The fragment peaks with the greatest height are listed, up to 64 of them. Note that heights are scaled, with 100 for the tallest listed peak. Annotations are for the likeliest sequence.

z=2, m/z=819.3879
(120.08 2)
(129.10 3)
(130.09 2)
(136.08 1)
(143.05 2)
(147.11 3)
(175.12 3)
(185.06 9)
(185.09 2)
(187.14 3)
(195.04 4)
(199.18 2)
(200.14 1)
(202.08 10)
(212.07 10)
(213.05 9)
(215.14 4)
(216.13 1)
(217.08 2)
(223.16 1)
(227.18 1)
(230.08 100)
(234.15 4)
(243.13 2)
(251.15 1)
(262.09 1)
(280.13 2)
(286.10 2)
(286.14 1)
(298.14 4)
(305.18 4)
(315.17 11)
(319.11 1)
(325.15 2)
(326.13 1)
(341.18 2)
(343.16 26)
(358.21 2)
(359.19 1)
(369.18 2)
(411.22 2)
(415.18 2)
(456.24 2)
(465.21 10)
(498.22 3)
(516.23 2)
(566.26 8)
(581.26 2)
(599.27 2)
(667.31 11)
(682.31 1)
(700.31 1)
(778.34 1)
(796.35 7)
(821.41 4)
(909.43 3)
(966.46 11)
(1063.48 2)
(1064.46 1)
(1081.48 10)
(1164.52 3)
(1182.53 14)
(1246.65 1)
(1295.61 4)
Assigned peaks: [(230.08, "b2"), (343.16, "b3"), (1182.53, "y11"), (667.31, "y6"), (315.17, "a3"), (966.46, "y9"), (212.07, "b2-H2O"), (1081.48, "y10"), (465.21, "y4"), (202.08, "a2"), (213.05, "b2-NH3"), (566.26, "y5"), (796.35, "y7"), (234.15, "y2"), (215.14, "int IT"), (1295.61, "y12"), (305.18, "y3"), (129.10, "y1-H2O"), (187.14, "int IT-CO"), (909.43, "y8"), (1164.52, "y11-H2O"), (147.11, "y1"), (217.08, "int TN[Deamidated]"), (199.18, "int II-CO"), (243.13, "int LE"), (415.18, "int N[Deamidated]GLE"), (325.15, "b3-H2O"), (1063.48, "y10-H2O"), (456.24, "b4"), (130.09, "y1-NH3"), (778.34, "y7-H2O"), (1064.46, "y10-NH3"), (227.18, "int II"), (319.11, "int C[Carbamidomethyl]AS"), (326.13, "b3-NH3"), (216.13, "y2-H2O"), (262.09, "int TC[Carbamidomethyl]"), (286.14, "int N[Deamidated]GL")]
Possible peptides:
- DNIITN[Deamidated]GLETTC[Carbamidomethyl]ASK, probability 99%
Mods: deamidation on N6 and carbamidomethylation on C12; Formula: C66H112N18O28S; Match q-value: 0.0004

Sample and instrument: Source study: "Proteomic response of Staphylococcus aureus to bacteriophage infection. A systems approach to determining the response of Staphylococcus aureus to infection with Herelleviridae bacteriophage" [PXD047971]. The sample under study is from Staphylococcus aureus. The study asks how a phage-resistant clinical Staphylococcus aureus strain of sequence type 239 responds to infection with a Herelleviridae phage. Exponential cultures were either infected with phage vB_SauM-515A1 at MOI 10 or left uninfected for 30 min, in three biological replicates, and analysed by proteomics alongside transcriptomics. Cells were lysed with lysostaphin and deoxycholate, reduced with TCEP, alkylated with chloroacetamide, precipitated with chloroform-methanol, digested with trypsin and desalted on C18. Analysis was by nanoLC reversed-phase C18 on a Q Exactive HF-X with nano-ESI. Conditions of this sample: strain: SA191REV (sequence type 239); material: cells; medium: LB. Digested with trypsin.